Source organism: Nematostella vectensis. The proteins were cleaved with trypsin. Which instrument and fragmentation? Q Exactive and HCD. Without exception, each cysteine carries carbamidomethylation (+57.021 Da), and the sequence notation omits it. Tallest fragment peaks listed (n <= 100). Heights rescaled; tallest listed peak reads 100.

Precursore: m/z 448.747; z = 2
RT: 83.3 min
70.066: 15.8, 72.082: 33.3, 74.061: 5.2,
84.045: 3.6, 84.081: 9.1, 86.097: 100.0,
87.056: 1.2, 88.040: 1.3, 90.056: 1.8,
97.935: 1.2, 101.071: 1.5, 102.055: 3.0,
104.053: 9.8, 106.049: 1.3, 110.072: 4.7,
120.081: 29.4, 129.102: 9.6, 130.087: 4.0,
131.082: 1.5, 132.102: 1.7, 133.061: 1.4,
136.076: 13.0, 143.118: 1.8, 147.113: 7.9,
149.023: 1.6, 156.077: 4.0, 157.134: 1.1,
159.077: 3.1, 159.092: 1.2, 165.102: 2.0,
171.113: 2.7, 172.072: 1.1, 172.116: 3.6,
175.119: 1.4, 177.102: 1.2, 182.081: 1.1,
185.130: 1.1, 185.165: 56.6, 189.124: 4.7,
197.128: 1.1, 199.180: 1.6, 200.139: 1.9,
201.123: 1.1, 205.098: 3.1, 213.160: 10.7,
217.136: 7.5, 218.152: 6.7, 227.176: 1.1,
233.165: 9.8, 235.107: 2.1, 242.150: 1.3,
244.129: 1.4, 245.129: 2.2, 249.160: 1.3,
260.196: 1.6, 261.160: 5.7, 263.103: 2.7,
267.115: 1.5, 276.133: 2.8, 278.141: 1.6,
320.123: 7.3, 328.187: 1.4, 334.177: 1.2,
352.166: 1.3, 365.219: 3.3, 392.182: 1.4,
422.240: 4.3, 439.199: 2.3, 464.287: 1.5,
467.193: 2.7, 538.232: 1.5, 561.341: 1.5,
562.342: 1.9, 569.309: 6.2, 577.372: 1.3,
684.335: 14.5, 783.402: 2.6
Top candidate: IVDFGFAK, 65% or LVDFGFAK, 35%
Precursor neutral mass: 895.479 Da
Fragment assignments, assuming the first: y1+ = 147.113; y2+ = 218.152; y3+ = 365.219; y4+ = 422.240; y5+ = 569.309; y6+ = 684.335; y7+ = 783.402; b2+ = 213.160; b3+ = 328.187; y1-H2O+ = 129.102; y1-NH3+ = 130.087; y2-H2O+ = 200.139; y2-NH3+ = 201.123; a2+ = 185.165; int FG-CO = 177.102; int FG = 205.098; int DF-CO = 235.107; int DF = 263.103; int GFA = 276.133; int DFG = 320.123; int FGF = 352.166; int DFGF = 467.193; V immonium = 72.082; K-NH3 immonium = 84.081; L/I immonium = 86.097; D immonium = 88.040; F immonium = 120.081